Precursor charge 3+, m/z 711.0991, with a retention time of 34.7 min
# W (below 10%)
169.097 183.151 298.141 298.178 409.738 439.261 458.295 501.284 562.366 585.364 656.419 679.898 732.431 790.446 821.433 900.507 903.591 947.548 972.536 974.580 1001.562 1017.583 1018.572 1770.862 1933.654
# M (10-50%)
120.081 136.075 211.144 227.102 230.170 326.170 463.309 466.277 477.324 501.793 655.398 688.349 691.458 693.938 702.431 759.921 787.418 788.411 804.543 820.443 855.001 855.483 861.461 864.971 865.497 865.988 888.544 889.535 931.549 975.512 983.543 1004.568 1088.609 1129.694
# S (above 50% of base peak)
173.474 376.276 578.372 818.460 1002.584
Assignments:
136.075: immonium Y
230.170: intact tag
298.141: internal APE
326.170: internal PEV
376.276: y(1)
477.324: y(2)
578.372: y(3)
655.398: b(5)
691.458: y(4)
804.543: y(5)
818.460: b(6)
931.549: b(7)
1002.584: b(8)
1129.694: y(8)
ID: (+229.16)-VGTPAYLAPEVILTTK(+229.16) (99%)
Mods: a TMT 6/10/11-plex tag on the N-terminus and a TMT 6/10/11-plex tag on K16
Elemental formula: C94[13C]8H169N19[15N]2O27
Explained intensity: 43%
Cleavages seen: 9 of 15
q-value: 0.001
Taxon: Chlamydomonas reinhardtii
Measured neutral mass: 2130.275 Da
Residues whose order the peaks leave open: V1-A5, P9-V11

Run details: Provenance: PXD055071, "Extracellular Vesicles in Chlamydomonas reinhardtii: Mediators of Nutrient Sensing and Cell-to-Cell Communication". This one is from Chlamydomonas reinhardtii. Recorded for this sample: material: extracellular vesicles from culture medium. Digested with trypsin. These are HCD spectra acquired on Orbitrap Fusion.